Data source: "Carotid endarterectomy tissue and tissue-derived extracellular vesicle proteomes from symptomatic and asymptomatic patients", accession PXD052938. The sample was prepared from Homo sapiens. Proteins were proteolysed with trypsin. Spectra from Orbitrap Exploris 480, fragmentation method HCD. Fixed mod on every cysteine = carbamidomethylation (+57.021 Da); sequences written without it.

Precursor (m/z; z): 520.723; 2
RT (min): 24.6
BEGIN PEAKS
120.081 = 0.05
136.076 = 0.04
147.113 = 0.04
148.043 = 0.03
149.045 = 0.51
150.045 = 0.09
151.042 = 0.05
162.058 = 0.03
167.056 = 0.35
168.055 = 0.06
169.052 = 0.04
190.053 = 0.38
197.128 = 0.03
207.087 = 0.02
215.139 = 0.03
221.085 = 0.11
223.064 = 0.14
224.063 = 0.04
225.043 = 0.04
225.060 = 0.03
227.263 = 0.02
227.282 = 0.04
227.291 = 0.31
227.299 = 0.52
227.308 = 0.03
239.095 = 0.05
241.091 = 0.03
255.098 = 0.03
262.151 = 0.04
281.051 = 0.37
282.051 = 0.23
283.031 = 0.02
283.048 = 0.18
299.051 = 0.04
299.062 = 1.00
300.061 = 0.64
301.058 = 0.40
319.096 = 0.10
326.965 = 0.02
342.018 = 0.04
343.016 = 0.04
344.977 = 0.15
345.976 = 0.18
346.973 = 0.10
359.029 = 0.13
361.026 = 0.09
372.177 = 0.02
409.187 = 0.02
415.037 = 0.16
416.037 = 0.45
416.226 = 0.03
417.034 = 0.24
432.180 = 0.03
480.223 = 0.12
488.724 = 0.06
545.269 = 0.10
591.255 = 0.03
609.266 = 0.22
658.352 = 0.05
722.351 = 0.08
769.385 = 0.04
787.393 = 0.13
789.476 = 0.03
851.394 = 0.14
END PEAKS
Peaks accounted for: y2 (262.15), y3 (409.19), y4 (480.22), y5 (609.27), y6 (722.35), y7 (851.39), b1 (190.05), b2 (319.10), b3 (432.18), y4-CH4SO (416.23), y5-CH4SO (545.27), y5-H2O (591.26), y6-CH4SO (658.35), y7-CH4SO (787.39), b2-CH4SO (255.10), a1 (162.06), p-CH4SO(2+) (488.72)
Ranked matches:
  [+42.0106]-M[+15.9949]ELEAM[+15.9949]SR (prob. 90%)
Intensity explained: 18%
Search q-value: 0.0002
Precursor neutral mass: 1039.431 Da
Residues whose order the peaks leave open: S7-R8